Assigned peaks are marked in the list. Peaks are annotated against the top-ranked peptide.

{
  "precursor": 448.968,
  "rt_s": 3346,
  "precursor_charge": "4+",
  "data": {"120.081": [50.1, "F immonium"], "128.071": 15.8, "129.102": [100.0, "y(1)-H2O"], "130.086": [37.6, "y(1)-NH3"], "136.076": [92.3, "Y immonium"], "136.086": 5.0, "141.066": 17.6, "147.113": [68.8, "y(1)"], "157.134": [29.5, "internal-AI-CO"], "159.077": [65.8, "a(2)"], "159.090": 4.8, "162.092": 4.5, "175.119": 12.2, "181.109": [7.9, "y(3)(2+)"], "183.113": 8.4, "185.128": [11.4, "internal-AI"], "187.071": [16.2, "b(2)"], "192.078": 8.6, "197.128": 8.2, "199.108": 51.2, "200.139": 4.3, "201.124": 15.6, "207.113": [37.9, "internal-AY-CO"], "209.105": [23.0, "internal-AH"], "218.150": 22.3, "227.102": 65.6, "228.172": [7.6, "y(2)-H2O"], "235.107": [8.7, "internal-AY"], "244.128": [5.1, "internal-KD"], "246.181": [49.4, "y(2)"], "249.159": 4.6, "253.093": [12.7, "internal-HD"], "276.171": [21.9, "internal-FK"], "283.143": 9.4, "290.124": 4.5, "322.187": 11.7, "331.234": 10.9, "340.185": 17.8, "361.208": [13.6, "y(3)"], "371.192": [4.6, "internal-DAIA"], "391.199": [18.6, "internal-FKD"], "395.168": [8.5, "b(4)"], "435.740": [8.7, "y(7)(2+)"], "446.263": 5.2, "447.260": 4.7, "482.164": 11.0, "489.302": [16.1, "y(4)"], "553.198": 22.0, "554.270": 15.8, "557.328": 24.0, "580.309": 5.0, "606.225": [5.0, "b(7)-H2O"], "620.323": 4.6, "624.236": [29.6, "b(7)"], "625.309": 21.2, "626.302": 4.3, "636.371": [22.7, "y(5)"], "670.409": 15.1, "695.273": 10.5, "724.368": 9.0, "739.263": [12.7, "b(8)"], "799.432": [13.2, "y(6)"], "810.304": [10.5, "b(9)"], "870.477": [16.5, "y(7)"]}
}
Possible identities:
1. DAAHDGGDAIAYFKDVK: 99%
Calculated monoisotopic mass: 1791.8428 Da
Explained intensity: 64%
Cleavages seen: 12 of 16

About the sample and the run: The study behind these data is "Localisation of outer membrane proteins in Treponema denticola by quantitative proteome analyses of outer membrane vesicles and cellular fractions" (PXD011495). The sample is from Treponema denticola ATCC 35405. Label-free proteomics of Treponema denticola outer membrane vesicles and cellular fractions to localise outer membrane proteins and lipoproteins. Whole cell samples are compared with other fractions across replicates. Sample details: strain: ATCC 35405. Digestion enzyme: trypsin. Which instrument? Q Exactive.